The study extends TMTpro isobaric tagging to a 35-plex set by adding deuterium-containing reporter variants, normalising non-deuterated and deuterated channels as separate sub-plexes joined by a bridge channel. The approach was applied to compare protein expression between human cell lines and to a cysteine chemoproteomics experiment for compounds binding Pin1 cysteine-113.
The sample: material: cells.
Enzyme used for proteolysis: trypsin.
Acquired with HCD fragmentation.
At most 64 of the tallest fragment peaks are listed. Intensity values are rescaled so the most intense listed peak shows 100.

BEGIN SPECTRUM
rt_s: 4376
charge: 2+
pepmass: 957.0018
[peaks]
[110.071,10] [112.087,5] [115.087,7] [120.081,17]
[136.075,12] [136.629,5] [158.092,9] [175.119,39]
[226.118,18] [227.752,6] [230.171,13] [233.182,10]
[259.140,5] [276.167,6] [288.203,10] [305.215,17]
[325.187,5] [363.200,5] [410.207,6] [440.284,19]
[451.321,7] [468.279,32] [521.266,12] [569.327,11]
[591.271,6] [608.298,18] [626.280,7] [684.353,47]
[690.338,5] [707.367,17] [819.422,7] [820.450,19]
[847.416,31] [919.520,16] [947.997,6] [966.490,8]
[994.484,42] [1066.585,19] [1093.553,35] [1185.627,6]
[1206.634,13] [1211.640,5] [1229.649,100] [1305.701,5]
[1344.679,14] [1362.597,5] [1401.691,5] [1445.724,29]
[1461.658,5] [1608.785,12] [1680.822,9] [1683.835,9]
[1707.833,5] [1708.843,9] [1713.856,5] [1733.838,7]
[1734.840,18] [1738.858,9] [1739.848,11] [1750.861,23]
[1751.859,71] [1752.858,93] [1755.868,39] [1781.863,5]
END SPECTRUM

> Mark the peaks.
{"175.119": "y1", "276.167": "y2", "363.200": "y3", "521.266": "y5", "608.298": "y6", "707.367": "y7", "820.450": "y8", "919.520": "y9", "1066.585": "y10", "1229.649": "y11", "1344.679": "y12", "1445.724": "y13", "468.279": "b1", "569.327": "b2", "684.353": "b3", "847.416": "b4", "994.484": "b5", "1093.553": "b6", "1206.634": "b7", "1305.701": "b8", "158.092": "y1-NH3", "259.140": "y2-NH3", "591.271": "y6-NH3", "690.338": "y7-NH3", "1211.640": "y11-H2O", "440.284": "a1", "819.422": "a4", "966.490": "a5", "947.997": "p-H2O 2+", "410.207": "internal-YFV", "112.087": "imm. R-NH3", "120.081": "imm. F", "136.075": "imm. Y", "305.215": "intact tag"}

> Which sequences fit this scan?
(+304.21)-YTDYFVIVSGTSTR [99%]

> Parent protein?
Mitochondrial assembly of ribosomal large subunit protein 1 (MALSU1, Q96EH3), residues 120 to 133.

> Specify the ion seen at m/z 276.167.
It is y2 at m/z 276.167: the last 2 residues (TR), charge 1+.